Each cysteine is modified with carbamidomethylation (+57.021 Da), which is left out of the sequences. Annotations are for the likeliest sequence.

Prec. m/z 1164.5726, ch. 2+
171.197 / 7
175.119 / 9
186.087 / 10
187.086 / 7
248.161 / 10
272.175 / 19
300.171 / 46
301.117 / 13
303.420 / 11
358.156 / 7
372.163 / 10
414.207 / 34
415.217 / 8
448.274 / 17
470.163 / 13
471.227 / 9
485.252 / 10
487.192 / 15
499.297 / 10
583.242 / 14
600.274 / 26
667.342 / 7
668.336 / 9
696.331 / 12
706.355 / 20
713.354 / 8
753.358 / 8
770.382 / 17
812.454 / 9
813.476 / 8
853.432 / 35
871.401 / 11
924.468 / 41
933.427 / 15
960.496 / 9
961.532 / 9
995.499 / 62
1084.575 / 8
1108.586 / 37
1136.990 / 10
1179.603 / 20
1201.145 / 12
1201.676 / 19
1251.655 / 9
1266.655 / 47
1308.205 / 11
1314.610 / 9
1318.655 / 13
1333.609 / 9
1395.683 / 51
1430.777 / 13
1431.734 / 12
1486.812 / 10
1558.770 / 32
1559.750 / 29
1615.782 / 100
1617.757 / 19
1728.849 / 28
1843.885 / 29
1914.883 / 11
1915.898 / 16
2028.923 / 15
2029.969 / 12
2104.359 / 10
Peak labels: 248.161: y2+, 448.274: y4+, 706.355: y6+, 853.432: y7+, 924.468: y8+, 995.499: y9+, 1108.586: y10+, 1179.603: y11+, 1266.655: y12+, 1395.683: y13+, 1558.770: y14+, 1615.782: y15+, 1728.849: y16+, 1843.885: y17+, 300.171: b2+, 414.207: b3+, 485.252: b4+, 600.274: b5+, 713.354: b6+, 770.382: b7+, 583.242: b5-NH3+, 696.331: b6-NH3+, 753.358: b7-NH3+, 272.175: a2+, 186.087: int NA, 372.163: int WNA, 487.192: int WNAD
Peptide call: IWNADLGYESAIAAFEESLTK
P(correct): 0.99
Calculated monoisotopic mass: 2327.1321 Da; Precursor mass error: -0.6 ppm; Bonds covered: 16 of 20; Measured neutral mass: 2327.131 Da

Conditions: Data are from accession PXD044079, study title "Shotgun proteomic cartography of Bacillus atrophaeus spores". This sample is of Bacillus atrophaeus ATCC 9372 origin. Sample details: strain: ATCC 9372; material: spores; extract: SDS-PAGE single band, trypsin digest. The peptides come from proteins digested with trypsin. Note that the instrument was Q Exactive HF.